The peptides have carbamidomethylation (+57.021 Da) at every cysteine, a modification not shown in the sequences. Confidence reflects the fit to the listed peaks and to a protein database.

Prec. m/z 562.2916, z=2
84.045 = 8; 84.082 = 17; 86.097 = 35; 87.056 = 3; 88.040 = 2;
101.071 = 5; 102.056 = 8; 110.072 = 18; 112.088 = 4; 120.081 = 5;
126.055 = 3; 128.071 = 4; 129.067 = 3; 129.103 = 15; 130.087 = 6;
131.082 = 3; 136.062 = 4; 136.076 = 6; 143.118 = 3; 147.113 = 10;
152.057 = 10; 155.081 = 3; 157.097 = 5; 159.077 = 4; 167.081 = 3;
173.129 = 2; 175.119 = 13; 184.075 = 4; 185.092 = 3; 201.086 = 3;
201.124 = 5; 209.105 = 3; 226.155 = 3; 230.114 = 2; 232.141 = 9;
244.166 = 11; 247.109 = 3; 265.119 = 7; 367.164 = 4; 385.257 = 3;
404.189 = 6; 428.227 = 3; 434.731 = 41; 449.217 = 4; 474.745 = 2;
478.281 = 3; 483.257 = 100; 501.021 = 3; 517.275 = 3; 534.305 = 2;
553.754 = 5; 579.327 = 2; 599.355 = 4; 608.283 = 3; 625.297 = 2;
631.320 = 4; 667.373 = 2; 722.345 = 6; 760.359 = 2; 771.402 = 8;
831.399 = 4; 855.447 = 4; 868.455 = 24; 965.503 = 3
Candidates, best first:
1) ASPPGDLQNPK (99%)
Modifications: none | Elemental formula: C48H78N14O17 | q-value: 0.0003 | Protein match: DNA fragmentation factor subunit alpha (DFFA, O00273) | Precursor neutral mass: 1122.569 Da
Peak assignments: y9(2+) 483.26 | y8(2+) 434.73 | imm. L/I 86.10 | y8 868.46 | imm. K-17 84.08 | y1-18 129.10 | y2 244.17 | y1 147.11 | imm. Q-17 84.05 | y7 771.40 | y1-17 130.09 | imm. Q 101.07 | internal SP-28 157.10 | y5 599.36 | b2 159.08 | internal PPGD 367.16 | internal SP 185.09 | imm. N 87.06 | a2 131.08 | y9 965.50 | internal SP-18 167.08 | internal PG 155.08 | y2-18 226.16 | internal PGDLQN 625.30 | imm. D 88.04 | y9-17(2+) 474.75

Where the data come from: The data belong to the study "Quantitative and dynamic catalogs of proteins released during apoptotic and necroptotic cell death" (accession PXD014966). The sample originates from Homo sapiens. The sample: time: 7 h; method: label-free. Digestion: trypsin. Fragmentation technique: HCD.